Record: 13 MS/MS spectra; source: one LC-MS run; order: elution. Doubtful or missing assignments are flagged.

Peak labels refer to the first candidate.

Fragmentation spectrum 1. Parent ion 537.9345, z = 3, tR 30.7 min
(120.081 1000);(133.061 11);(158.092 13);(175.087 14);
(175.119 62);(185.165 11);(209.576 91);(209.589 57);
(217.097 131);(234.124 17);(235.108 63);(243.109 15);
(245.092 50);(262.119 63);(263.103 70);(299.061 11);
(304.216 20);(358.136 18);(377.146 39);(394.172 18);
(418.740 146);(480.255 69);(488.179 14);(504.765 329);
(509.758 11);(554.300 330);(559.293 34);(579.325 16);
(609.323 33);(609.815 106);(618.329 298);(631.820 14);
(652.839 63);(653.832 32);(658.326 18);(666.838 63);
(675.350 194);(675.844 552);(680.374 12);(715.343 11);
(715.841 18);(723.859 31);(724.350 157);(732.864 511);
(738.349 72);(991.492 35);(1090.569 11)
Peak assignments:
ion	m/z
y1 +R	175.119
y4 +GFT	480.255
y5 +V	579.325
y6 +T	680.374
y7^2+ +R	418.740
y9^2+ +GD	504.765
y10^2+ +V	554.300
y11^2+ +Q	618.329
y12^2+ +N(+0.98)	675.844
y13^2+ +N	732.864
b2 +FN	262.119
b3 +N(+0.98)	377.146
y1-NH3	158.092
y9-NH3	991.492
y10-NH3	1090.569
y11-H2O^2+	609.323
y11-NH3^2+	609.815
y12-H2O^2+	666.838
y13-H2O^2+	723.859
y13-NH3^2+	724.350
b2-NH3	245.092
b4-NH3	488.179
a2	234.124
int(NN(+0.98)Q)	358.136
F immonium	120.081
Top candidate: FNN(+0.98)QVGDRTVGFTR
Certainty: favoured, 80%
Other possibilities: FN(+0.98)NQVGDRTVGFTR (outside chance, 20%)

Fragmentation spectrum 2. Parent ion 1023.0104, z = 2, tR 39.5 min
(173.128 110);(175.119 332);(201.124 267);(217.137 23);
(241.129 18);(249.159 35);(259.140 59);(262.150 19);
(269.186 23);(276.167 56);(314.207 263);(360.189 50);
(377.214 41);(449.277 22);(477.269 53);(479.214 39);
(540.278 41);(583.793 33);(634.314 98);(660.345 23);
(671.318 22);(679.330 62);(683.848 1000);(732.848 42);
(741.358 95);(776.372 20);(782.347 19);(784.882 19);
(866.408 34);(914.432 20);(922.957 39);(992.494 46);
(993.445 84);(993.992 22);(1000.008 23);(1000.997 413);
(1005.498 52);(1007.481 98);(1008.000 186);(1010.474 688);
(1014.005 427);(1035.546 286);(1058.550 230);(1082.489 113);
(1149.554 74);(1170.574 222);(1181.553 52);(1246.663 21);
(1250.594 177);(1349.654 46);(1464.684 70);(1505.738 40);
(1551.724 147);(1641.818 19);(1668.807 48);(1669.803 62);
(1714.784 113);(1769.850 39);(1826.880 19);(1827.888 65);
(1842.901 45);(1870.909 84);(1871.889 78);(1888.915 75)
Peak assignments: none made
Top candidate: unassigned

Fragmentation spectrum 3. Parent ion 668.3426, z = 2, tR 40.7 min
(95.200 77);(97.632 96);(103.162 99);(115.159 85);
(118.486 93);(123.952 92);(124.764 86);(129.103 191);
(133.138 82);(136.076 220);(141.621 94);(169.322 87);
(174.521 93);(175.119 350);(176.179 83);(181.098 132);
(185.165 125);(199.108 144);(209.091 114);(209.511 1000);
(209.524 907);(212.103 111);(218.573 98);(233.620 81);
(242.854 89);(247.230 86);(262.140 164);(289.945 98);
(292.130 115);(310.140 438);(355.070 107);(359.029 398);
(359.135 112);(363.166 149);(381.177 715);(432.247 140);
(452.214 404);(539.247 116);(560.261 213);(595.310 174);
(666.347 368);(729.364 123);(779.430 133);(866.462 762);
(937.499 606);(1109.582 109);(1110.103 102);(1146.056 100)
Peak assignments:
ion	m/z
y2 +DK	262.140
y4 +GL	432.247
y5 +Y	595.310
y6 +A	666.347
y7 +L	779.430
y8 +S	866.462
y9 +A	937.499
y11 +TA	1109.582
y1-H2O	129.103
b2-H2O	209.091
b3-H2O	310.140
b4-H2O	381.177
b5-H2O	452.214
b6-H2O	539.247
a2	199.108
int(AYG)	292.130
Y immonium	136.076
Top candidate: EPTAASLAYGLDK
Certainty: secure, 99%
Backbone bonds with an ion: 8 of 12; Cleavage: one end was not made by the enzyme

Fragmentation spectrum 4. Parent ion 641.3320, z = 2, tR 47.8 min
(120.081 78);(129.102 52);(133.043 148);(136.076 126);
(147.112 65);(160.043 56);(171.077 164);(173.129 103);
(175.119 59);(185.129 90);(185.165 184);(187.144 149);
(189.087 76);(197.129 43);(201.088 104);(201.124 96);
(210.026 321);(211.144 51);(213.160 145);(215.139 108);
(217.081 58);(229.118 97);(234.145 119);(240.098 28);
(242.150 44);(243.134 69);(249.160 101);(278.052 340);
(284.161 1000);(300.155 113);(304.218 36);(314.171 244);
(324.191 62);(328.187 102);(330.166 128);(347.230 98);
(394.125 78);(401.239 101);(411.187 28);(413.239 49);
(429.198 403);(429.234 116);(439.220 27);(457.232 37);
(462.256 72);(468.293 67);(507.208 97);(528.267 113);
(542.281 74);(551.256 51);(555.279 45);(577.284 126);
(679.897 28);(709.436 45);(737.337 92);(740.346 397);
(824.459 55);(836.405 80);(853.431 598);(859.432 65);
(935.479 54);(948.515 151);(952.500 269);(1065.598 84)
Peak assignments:
ion	m/z
y1 +K	147.112
y2 +S	234.145
y3 +L	347.230
y4 +D	462.256
y5 +D	577.284
y6 +Y	740.346
y7 +I	853.431
y8 +V	952.500
b2 +S(+27.99)T	217.081
b3 +L	330.166
b4 +V	429.234
y1-H2O	129.102
y7-NH3	836.405
y8-NH3	935.479
a2	189.087
a4	401.239
int(YDD)	394.125
int(IYDD)	507.208
Y immonium	136.076
Top candidate: S(+27.99)TLVIYDDLSK
Certainty: outside chance, 35%
Other possibilities: (+27.99)-STLVIYDDLSK (outside chance, 25%); ST(+27.99)LVIYDDLSK (outside chance, 20%)

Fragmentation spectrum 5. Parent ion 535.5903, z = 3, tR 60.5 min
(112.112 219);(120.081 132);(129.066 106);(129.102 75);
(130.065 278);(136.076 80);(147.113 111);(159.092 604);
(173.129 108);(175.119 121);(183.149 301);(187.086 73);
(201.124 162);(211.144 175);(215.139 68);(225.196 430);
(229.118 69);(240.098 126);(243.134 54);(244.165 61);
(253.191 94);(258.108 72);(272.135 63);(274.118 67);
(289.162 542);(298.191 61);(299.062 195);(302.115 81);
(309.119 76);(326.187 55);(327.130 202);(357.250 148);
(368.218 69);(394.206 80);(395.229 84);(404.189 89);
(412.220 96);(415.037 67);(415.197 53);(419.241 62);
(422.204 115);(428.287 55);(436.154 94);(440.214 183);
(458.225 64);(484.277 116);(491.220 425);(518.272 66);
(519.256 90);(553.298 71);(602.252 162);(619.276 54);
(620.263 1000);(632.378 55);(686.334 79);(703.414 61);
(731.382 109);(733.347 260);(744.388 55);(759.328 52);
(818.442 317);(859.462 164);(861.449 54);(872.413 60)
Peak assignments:
ion	m/z
y1 +R	175.119
y2 +N	289.162
y3 +N(+0.98)	404.189
y4 +S	491.220
y5 +E	620.263
y6 +L	733.347
b2 +EQ	258.108
b4 +SL	458.225
b6 +ID	686.334
b7 +W	872.413
y2-NH3	272.135
y5-H2O	602.252
b2-H2O	240.098
b3-H2O	327.130
b4-H2O	440.214
b5-H2O	553.298
int(SL-CO)	173.129
int(SL)	201.124
int(LE-CO)	215.139
int(ID)	229.118
int(LE)	243.134
int(DW-CO)	274.118
int(DW)	302.115
int(IDW)	415.197
W immonium	159.092
Top candidate: EQSLIDWLESN(+0.98)NR
Certainty: secure, 99%
Backbone bonds with an ion: 9 of 12

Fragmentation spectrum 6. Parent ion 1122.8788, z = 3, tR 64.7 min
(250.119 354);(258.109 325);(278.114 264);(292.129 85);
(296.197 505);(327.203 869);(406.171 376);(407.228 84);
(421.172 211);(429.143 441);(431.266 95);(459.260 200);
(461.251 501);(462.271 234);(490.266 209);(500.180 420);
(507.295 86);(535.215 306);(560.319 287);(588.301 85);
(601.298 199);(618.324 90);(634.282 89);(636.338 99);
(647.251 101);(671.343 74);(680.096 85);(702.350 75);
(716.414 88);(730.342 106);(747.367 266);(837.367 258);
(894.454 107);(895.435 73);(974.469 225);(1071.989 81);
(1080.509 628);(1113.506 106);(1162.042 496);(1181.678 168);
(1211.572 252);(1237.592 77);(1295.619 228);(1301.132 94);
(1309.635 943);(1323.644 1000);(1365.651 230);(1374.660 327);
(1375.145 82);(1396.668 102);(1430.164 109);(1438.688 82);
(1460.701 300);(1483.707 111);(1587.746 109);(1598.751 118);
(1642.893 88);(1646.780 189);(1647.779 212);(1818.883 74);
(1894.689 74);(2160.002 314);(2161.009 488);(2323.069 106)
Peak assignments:
ion	m/z
y5	636.338
y7 +QM	895.435
y9 +SM	1113.506
y11 +PL	1323.644
y12 +H	1460.701
y13 +W	1646.780
y16^2+ +MGI	974.469
y18 +PD	2160.002
y18^2+	1080.509
y19 +Y	2323.069
y19^2+	1162.042
y20^2+ +V	1211.572
y22^2+ +PV	1309.635
b3 +LVN	327.203
b4 +Y	490.266
b5 +Q	618.324
b6 +E	747.367
b24^2+	1438.688
y18-NH3^2+	1071.989
y22-NH3^2+	1301.132
y23-NH3^2+	1365.651
b5-NH3	601.298
b6-NH3	730.342
b14-H2O	1587.746
b24-NH3^2+	1430.164
a4	462.271
int(NY-CO)	250.119
int(QE)	258.109
int(NY)	278.114
int(YQ)	292.129
int(PVV)	296.197
int(NYQ)	406.171
int(YQE)	421.172
int(PVVY)	459.260
int(NYQE)	535.215
int(PVVYPD)	671.343
y13 13C	1647.779
y18 13C	2161.009
Top candidate: LVNYQEPVVYPDMGIWHPLSMQMFENVK via the M+2 peak
Certainty: secure, 99%
Backbone bonds with an ion: 15 of 27

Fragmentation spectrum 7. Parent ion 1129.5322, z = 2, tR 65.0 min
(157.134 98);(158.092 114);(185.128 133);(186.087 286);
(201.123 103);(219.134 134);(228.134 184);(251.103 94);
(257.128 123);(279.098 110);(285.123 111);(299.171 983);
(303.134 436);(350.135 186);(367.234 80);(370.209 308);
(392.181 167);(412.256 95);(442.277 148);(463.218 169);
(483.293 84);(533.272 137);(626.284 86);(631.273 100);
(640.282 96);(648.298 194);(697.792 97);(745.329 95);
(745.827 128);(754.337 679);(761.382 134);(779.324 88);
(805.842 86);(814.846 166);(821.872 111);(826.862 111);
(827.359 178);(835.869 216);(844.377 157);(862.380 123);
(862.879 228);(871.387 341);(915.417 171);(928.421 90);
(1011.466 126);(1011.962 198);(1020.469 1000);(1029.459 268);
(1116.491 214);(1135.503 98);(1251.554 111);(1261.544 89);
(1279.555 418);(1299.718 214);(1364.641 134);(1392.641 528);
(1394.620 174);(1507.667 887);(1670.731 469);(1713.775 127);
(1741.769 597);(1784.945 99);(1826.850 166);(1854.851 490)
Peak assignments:
ion	m/z
y2 +LS	219.134
b2 +LS	201.123
b8	844.377
b9 +A	915.417
b10 +N	1029.459
b11 +S	1116.491
b12 +Y	1279.555
b12^2+	640.282
b13 +L	1392.641
b14 +D	1507.667
b14^2+	754.337
b15 +Y	1670.731
b15^2+	835.869
b16 +A	1741.769
b16^2+	871.387
b17 +I	1854.851
b19^2+ +NA	1020.469
b8-NH3	827.359
b12-H2O	1261.544
b12-H2O^2+	631.273
b14-H2O^2+	745.329
b14-NH3^2+	745.827
b15-H2O^2+	826.862
b16-H2O^2+	862.380
b16-NH3^2+	862.879
b19-NH3^2+	1011.962
a12	1251.554
a13	1364.641
a16	1713.775
a17	1826.850
int(AI-CO)	157.134
int(AN-CO)	158.092
int(AI)	185.128
int(AN)	186.087
int(IN)	228.134
int(SY)	251.103
int(DY)	279.098
int(AIN)	299.171
int(DYA)	350.135
int(AINA)	370.209
int(YLD)	392.181
int(INAL)	412.256
int(LDYA)	463.218
Top candidate: LSGDARDEANSYLDYAINALS
Certainty: secure, 99%
Backbone bonds with an ion: 12 of 20; Cleavage: one end was not made by the enzyme

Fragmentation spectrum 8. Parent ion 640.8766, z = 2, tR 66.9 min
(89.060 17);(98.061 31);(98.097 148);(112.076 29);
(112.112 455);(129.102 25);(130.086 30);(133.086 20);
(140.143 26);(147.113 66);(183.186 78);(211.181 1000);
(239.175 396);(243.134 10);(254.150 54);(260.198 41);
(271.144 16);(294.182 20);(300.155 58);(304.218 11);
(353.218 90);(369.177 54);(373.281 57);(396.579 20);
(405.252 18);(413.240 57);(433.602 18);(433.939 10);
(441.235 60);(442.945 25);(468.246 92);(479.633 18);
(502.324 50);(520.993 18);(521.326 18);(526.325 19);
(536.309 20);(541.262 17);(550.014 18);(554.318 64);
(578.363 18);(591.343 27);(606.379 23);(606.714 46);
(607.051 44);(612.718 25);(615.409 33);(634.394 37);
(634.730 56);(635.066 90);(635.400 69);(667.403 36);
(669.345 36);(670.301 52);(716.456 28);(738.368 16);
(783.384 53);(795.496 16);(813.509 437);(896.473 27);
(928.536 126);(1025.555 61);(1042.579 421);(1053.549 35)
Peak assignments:
ion	m/z
y1 +K	147.113
y2 +L	260.198
y3 +L	373.281
y4 +E	502.324
y5 +L	615.409
y6 +T	716.456
y7 +P	813.509
y8 +D	928.536
y9 +N	1042.579
b2 +(+26.02)-VL	239.175
b3 +N	353.218
b4 +D	468.246
y1-H2O	129.102
y1-NH3	130.086
y7-H2O	795.496
y9-NH3	1025.555
a1	98.097
a2	211.181
int(LE)	243.134
int(PTLE)	441.235
int(PTLEL)	554.318
int(PTLELL)	667.403
Top candidate: (+26.02)-VLNDPTLELLK
Certainty: uncertain, 55%

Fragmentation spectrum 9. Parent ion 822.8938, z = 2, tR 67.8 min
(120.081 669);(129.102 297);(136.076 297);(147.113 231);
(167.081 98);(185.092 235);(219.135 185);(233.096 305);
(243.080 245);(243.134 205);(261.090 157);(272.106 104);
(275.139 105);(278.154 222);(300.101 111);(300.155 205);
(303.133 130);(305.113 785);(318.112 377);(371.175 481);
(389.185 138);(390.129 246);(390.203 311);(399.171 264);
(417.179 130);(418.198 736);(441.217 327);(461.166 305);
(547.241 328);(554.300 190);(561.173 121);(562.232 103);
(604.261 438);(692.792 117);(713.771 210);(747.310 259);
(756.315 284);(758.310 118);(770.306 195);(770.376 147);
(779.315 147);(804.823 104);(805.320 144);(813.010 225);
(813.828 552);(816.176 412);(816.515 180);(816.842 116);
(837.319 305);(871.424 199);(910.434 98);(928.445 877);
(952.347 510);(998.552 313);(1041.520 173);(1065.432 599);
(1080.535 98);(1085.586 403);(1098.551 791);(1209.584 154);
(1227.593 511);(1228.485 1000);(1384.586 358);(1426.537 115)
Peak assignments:
ion	m/z
y1 +K	147.113
y2 +M	278.154
y3 +Y	441.217
y4 +L	554.300
y6 +SE	770.376
y7 +T	871.424
y8 +G	928.445
y9 +L	1041.520
y10 +G	1098.551
y11 +E	1227.593
b2 +(+27.99)-EF	305.113
b3 +I	418.198
b4 +E	547.241
b5 +G	604.261
y1-H2O	129.102
y8-H2O	910.434
y10-H2O	1080.535
y11-H2O	1209.584
a3	390.203
int(IE)	243.134
int(IEG)	300.155
F immonium	120.081
Y immonium	136.076
Top candidate: (+27.99)-EFIEGLGTSELYMK
Certainty: probable, 90%
Backbone bonds with an ion: 11 of 13

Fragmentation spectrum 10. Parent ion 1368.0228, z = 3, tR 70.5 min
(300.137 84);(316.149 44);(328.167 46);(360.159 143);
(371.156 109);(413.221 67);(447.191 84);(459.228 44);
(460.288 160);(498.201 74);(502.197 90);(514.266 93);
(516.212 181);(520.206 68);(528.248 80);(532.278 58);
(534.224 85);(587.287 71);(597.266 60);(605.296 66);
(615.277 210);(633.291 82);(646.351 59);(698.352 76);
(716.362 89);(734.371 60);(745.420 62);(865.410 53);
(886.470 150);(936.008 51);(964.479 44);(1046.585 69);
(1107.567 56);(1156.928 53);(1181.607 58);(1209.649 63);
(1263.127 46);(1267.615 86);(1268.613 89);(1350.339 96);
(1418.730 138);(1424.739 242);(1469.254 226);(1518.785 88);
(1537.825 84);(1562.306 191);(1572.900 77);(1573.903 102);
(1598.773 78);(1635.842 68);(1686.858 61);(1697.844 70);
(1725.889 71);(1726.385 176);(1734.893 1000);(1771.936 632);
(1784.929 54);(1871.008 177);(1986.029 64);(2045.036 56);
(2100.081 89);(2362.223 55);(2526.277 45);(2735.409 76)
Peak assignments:
ion	m/z
y4	460.288
y6 +AD	646.351
y7 +V	745.420
y10 +TTV	1046.585
y11 +Y	1209.649
y14 +GSA	1424.739
y15 +L	1537.825
y17 +PH	1771.936
y17^2+	886.470
y18 +V	1871.008
y18^2+	936.008
y19 +D	1986.029
y20 +N	2100.081
y22 +YV	2362.223
y22^2+	1181.607
y23^2+ +Y	1263.127
y25 +PL	2735.409
y26^2+ +T	1418.730
y27^2+ +T	1469.254
y28^2+ +V	1518.785
y29^2+ +S	1562.306
y30^2+ +F	1635.842
y32^2+ +PT	1734.893
b3 +MLD	360.159
b4 +S	447.191
b5 +S	534.224
b6 +V	633.291
y32-H2O^2+	1725.889
y32-NH3^2+	1726.385
b5-H2O	516.212
b6-H2O	615.277
a6	605.296
int(LDS)	316.149
int(PTFSV)	532.278
Top candidate: MLDSSVPTFSVTTPLYYVNDVPHLGSAYTTVVADTLAR via the M+1 peak
Certainty: secure, 99%
Backbone bonds with an ion: 23 of 37

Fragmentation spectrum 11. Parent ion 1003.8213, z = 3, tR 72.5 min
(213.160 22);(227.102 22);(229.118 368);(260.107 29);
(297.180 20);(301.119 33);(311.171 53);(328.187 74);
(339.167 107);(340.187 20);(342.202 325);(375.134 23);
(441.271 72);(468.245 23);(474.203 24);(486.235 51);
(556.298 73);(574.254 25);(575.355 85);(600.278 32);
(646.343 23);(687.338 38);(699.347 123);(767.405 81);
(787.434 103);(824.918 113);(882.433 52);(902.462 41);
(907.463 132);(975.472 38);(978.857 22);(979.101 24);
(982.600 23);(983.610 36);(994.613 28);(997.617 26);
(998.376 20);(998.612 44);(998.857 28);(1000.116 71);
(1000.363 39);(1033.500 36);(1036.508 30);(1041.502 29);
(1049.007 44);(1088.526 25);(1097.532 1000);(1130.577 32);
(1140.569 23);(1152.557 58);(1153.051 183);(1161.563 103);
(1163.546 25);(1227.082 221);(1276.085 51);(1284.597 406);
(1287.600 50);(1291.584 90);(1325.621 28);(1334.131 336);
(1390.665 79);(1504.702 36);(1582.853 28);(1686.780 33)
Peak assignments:
ion	m/z
y8	907.463
y9 +E	1036.508
y11^2+ +RV	646.343
y13^2+ +LE	767.405
y14^2+ +D	824.918
y15^2+ +D	882.433
y16^2+ +W	975.472
y17^2+ +F	1049.007
y18^2+ +P	1097.532
y19^2+ +Q	1161.563
y20^2+ +M	1227.082
y21^2+ +D	1284.597
y22^2+ +V	1334.131
y23^2+ +I	1390.665
b2 +DL	229.118
b3 +I	342.202
b4 +V	441.271
b5 +D	556.298
b6 +M	687.338
y18-H2O^2+	1088.526
y19-H2O^2+	1152.557
y19-NH3^2+	1153.051
y21-NH3^2+	1276.085
y22-NH3^2+	1325.621
b9-H2O	1041.502
int(IV)	213.160
int(EP)	227.102
int(MQ)	260.107
int(IVD)	328.187
int(DMQ)	375.134
int(VDMQ)	474.203
Top candidate: DLIVDMQPFWDDLERVEPYVSTQGR via the M+1 peak
Certainty: secure, 99%
Backbone bonds with an ion: 14 of 24

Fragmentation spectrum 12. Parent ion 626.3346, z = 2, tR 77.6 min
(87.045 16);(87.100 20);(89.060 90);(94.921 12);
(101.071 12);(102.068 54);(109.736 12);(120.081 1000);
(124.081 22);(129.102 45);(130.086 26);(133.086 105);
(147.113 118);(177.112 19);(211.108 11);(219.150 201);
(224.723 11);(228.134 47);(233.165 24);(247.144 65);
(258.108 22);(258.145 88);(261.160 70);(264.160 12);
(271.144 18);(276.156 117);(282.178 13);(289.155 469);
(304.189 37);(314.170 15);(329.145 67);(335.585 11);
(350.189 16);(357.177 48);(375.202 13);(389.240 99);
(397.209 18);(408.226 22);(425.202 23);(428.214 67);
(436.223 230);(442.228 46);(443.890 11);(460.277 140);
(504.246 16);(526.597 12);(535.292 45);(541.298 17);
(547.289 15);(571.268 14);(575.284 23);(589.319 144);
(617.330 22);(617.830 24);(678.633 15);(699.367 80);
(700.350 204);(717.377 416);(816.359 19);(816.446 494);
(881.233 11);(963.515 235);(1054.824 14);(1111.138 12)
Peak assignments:
ion	m/z
y1 +K	147.113
y2 +E	276.156
y3 +I	389.240
y4 +A	460.277
y5 +E	589.319
y6 +Q	717.377
y7 +V	816.446
y8 +F	963.515
b2 +(+27.99)-FL	289.155
b3 +F	436.223
b4 +V	535.292
y1-H2O	129.102
y1-NH3	130.086
y2-H2O	258.145
y6-H2O	699.367
y6-NH3	700.350
y6-H2O^2+	350.189
b2-H2O	271.144
a2	261.160
a3	408.226
prec-H2O^2+	617.330
int(FV-CO)	219.150
int(VQ)	228.134
int(FV)	247.144
int(QE)	258.108
int(EAI)	314.170
int(QEA)	329.145
int(VQE)	357.177
int(FVQ)	375.202
int(VQEA)	428.214
int(QEAI)	442.228
int(FVQE)	504.246
Q immonium	101.071
F immonium	120.081
prec-H2O^2+ 13C	617.830
Top candidate: (+27.99)-FLFVQEAIEK
Certainty: probable, 85%
Backbone bonds with an ion: 8 of 9

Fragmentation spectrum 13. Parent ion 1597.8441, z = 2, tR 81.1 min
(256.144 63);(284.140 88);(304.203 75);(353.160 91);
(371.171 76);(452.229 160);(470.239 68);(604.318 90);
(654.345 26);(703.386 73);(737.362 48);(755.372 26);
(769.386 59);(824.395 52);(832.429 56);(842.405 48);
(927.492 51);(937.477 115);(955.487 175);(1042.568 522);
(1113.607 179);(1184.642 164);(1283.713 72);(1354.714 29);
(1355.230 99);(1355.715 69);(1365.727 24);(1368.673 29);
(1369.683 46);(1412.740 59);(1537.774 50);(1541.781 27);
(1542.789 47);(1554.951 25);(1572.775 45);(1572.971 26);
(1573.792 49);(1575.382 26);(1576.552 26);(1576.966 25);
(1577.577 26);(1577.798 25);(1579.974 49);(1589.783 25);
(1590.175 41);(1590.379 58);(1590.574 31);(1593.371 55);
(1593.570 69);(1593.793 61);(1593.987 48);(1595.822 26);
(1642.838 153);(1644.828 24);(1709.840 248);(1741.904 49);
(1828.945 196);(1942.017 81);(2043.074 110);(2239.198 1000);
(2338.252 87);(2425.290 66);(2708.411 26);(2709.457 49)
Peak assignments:
ion	m/z
y5	604.318
y6 +V	703.386
y7 +E	832.429
y9 +PL	1042.568
y10 +A	1113.607
y11 +A	1184.642
y12 +V	1283.713
y13 +E	1412.740
y14 +E	1541.781
y15 +T	1642.838
y16 +V	1741.904
y17 +S	1828.945
y18 +L	1942.017
y19 +T	2043.074
y21 +PV	2239.198
y22 +V	2338.252
y23 +S	2425.290
y25 +PW	2708.411
y25^2+	1354.714
b7	769.386
b9 +SV	955.487
b13	1365.727
y8-H2O	927.492
b9-H2O	937.477
int(PW-CO)	256.144
int(PW)	284.140
int(PWS-H2O)	353.160
int(PWS)	371.171
int(PWSV)	470.239
y14 13C	1542.789
Top candidate: LSN(+0.98)GLPWSVPVTLSVTEEVAAPLEVGSWVR via the M+1 peak
Certainty: probable, 90%
Backbone bonds with an ion: 18 of 29

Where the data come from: Organism: Synechocystis sp. PCC 6803 substr. GT-I. The sample: strain: PCC 6803 substrain GT-I; material: cells; medium: BG-11; setting: turbidostat photobioreactor, artificial day-night light regime, 7% CO2. Proteins were subjected to digestion with trypsin. Fragmentation: HCD; instrument: Q Exactive HF.